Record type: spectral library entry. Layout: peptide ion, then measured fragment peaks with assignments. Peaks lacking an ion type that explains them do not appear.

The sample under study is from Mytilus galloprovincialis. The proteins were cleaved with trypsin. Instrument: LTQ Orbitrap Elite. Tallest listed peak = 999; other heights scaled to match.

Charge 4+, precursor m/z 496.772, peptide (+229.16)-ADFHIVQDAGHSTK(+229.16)
101.071 31 imm Q
110.071 999 imm H
120.081 71 imm F
167.093 36 GH-CO internal
195.088 42 GH internal
225.098 24 HS internal
230.170 186 tag ion
244.093 31 QD internal
285.134 27 FH internal
343.161 28 VQD internal
350.685 34 b4++
376.276 192 y1
416.234 491 b2
477.324 187 y2
535.308 106 a3
563.303 585 b3
564.355 432 y3
672.368 77 a4
700.361 235 b4
758.434 57 y5
829.470 28 y6
944.498 32 y7
Certainty: high, 99%

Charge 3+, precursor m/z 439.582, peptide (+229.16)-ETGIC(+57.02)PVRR
102.054 46 imm E
133.043 272 imm C(cam)
175.119 334 y1
230.170 258 tag ion
331.219 74 y2
353.229 68 PVR internal
359.212 124 b1
413.262 81 y3-NH3
430.289 46 y3
460.258 91 b2
489.286 84 a3
510.314 428 y4-NH3
517.281 999 b3
527.339 143 y4
602.370 277 a4
630.363 316 b4
670.343 266 y5-NH3
687.368 81 y5
840.449 72 y7-NH3
941.497 119 y8-NH3
Certainty: high, 99%